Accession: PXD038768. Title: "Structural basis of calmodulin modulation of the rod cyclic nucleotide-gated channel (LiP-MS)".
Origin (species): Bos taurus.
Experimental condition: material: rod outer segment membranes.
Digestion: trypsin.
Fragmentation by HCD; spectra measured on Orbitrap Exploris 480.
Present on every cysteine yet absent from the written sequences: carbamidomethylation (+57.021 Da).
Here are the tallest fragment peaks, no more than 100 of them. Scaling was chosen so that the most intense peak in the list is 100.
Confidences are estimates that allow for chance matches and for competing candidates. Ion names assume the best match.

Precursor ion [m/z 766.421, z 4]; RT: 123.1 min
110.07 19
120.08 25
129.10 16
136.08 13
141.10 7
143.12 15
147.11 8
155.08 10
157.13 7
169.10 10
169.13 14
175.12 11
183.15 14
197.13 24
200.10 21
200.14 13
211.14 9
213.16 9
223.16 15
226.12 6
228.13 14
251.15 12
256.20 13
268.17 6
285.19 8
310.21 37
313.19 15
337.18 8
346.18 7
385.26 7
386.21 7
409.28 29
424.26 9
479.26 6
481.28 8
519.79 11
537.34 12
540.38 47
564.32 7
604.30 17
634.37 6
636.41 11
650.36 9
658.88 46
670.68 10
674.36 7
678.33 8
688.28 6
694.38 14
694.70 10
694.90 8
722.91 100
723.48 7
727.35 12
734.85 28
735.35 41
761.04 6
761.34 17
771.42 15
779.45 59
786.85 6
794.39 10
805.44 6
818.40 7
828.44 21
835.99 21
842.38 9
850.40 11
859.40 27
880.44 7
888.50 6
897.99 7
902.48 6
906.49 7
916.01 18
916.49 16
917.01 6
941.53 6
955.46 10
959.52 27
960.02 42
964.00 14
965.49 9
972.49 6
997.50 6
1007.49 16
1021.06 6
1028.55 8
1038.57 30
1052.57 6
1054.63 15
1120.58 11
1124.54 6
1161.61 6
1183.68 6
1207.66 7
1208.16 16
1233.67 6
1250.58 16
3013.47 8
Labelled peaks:
175.12  y(1) +R
385.26  y(3) +LP
658.88  y(12)^2
722.91  y(14)^2 +GA
779.45  y(15)^2 +L
835.99  y(16)^2 +L
916.01  y(17)^2 +C
1052.57  y(20)^2 +SVS
1207.66  y(24)^2
805.44  y(24)^3
200.10  b(3) +AGA
313.19  b(4) +L
481.28  b(6) +PA
888.50  b(11)
959.52  b(12) +A
650.36  y(12)-NH3^2
941.53  b(12)-H2O
1028.55  b(13)-H2O
285.19  a(4)
226.12  int GAP
337.18  int PAPA
479.26  int PAPAAA
1208.16  y(24)^2+i
Putative IDs:
1. AGALPAPAPAAASVSCLLGAPGGPRPQLELPR | 90%
Mods: only the fixed ones
Theoretical neutral mass: 3061.6495 Da
Intensity explained: 29%
Bond coverage: 13 of 31
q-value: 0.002
Protein match: InaF motif containing 1 (INAFM1, A0A3Q1MRM1)
Position in protein: 80-111
Neutral mass: 3061.655 Da